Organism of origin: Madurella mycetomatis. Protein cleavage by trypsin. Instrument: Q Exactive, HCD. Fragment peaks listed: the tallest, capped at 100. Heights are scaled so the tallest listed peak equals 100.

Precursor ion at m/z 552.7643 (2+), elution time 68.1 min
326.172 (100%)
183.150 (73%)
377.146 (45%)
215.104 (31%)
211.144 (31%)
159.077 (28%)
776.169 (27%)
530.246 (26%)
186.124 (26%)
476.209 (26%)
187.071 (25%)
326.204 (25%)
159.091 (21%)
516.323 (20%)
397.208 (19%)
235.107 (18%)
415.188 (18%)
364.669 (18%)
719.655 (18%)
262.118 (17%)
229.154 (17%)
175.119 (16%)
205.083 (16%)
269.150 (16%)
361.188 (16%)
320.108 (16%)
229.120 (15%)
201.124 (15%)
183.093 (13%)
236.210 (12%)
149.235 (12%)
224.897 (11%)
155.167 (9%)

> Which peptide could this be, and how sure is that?
- VDFNVPLDAD: near certain

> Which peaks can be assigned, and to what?
215.104 (b2), 530.246 (y5), 476.209 (b4), 187.071 (y2-H2O), 415.188 (y4-H2O), 205.083 (y2), 320.108 (y3)

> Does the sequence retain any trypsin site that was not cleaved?
Zero.